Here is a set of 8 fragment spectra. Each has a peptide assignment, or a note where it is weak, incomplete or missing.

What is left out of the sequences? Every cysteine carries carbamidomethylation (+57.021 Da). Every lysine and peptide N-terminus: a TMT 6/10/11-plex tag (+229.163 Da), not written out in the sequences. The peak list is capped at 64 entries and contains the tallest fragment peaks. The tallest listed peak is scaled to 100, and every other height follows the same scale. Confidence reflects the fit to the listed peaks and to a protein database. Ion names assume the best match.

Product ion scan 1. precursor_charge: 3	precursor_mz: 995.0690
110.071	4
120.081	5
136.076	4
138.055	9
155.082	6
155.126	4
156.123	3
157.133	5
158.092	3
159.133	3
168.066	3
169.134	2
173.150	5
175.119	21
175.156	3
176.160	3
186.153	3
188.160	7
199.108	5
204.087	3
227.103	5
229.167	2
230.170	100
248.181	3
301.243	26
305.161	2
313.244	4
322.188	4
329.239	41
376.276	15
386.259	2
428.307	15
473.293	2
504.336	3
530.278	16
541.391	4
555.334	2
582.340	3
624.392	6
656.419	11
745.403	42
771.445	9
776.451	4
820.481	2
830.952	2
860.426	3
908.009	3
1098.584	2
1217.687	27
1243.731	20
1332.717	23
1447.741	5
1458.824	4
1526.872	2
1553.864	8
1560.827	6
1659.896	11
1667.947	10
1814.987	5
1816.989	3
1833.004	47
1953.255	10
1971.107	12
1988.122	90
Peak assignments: nothing assigned
Best hit: unknown

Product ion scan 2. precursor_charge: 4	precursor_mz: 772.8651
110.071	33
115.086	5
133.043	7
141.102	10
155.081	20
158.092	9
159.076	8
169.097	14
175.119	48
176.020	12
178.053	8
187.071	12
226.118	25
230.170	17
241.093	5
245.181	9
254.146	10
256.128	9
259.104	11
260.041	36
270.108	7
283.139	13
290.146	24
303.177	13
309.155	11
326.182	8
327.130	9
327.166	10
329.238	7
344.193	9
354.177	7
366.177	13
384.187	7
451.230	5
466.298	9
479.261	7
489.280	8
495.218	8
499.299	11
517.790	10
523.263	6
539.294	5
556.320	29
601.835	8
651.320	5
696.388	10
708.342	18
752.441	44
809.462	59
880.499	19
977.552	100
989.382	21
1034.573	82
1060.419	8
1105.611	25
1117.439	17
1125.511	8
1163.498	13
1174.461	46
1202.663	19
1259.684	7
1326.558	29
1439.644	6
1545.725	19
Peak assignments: nothing assigned
Best hit: unassigned

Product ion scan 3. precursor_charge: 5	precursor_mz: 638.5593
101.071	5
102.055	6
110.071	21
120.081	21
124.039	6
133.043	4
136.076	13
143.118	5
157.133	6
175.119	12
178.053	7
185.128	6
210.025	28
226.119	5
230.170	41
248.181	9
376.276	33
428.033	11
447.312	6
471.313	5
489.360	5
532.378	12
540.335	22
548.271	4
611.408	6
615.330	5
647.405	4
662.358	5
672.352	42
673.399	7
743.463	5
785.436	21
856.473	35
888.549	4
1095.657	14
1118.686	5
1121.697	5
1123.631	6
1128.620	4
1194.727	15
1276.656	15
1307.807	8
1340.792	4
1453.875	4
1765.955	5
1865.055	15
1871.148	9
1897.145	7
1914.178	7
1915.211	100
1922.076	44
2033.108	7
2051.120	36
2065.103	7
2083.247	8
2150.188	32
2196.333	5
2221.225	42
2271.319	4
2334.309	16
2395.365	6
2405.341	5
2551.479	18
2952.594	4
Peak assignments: nothing assigned
Best hit: unidentified

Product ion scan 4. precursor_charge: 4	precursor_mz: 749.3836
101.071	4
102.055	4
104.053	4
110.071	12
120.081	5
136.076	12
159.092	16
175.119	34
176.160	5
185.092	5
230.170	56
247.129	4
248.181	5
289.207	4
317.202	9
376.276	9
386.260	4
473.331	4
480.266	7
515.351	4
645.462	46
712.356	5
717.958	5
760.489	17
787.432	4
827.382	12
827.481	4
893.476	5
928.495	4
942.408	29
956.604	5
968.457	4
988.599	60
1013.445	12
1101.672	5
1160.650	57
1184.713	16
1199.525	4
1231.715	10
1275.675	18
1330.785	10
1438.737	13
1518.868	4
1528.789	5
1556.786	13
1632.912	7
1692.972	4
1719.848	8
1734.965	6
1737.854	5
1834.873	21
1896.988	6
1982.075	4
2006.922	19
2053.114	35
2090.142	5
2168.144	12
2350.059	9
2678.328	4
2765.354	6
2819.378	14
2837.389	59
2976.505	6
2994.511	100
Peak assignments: nothing assigned
Best hit: none found

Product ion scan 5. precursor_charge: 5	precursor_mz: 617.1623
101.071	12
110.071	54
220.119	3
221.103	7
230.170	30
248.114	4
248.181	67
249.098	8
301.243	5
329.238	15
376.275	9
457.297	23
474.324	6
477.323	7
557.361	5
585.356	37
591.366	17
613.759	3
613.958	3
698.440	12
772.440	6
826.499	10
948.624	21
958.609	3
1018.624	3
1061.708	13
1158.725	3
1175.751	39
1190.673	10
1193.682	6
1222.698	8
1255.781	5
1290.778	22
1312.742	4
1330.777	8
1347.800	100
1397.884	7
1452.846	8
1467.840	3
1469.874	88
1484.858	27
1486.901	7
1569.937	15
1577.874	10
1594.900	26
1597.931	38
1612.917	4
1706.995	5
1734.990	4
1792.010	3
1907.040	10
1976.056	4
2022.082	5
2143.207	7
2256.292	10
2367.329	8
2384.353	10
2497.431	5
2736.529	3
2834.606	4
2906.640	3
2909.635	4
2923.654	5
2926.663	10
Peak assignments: nothing assigned
Best hit: unknown

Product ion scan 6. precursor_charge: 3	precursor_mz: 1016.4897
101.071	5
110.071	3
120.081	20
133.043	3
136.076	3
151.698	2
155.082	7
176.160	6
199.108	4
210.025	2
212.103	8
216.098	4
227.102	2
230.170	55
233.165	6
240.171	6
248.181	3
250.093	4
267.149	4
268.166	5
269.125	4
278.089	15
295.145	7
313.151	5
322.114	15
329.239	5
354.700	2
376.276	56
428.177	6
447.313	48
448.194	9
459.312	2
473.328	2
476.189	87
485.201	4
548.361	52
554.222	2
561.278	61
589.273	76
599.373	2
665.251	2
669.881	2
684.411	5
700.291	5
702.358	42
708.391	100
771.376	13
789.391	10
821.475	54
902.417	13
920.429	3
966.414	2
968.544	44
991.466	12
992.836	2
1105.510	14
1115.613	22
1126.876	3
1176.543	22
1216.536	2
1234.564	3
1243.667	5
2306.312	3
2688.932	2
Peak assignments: nothing assigned
Best hit: no peptide assigned

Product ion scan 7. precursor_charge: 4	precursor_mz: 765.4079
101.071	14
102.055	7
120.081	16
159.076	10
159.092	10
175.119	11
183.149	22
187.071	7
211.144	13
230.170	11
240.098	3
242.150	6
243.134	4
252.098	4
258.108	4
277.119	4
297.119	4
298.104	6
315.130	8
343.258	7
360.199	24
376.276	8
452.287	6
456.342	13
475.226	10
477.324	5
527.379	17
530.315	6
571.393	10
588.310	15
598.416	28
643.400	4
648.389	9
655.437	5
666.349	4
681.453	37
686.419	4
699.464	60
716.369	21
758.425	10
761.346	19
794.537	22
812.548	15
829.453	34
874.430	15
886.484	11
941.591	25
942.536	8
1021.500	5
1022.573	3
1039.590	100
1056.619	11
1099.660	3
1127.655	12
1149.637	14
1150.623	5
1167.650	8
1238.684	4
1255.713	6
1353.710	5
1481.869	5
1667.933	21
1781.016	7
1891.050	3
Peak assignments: nothing assigned
Best hit: unknown

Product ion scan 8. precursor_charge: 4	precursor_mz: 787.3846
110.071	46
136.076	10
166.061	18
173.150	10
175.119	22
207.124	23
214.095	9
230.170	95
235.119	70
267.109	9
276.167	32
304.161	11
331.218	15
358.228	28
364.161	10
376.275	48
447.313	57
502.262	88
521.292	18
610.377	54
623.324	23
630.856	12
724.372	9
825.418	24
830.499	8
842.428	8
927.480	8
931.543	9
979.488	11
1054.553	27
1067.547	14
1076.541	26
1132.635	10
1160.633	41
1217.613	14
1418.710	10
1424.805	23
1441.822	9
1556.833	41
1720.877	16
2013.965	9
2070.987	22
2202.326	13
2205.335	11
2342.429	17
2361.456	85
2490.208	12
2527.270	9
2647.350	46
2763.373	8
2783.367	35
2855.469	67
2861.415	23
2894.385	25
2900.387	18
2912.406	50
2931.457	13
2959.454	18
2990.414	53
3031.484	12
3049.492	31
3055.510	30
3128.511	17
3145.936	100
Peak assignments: nothing assigned
Best hit: unassigned

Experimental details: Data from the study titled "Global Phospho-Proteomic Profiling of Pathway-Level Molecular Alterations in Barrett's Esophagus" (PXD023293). Sample origin: Homo sapiens. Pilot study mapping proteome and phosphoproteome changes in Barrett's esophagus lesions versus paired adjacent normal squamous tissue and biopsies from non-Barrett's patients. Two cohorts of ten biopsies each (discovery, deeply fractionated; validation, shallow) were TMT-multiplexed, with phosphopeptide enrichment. Proteins were digested with trypsin. Instrument: Q Exactive HF-X. Fragment peaks have been charge-reduced to 1+ wherever their charge could be determined.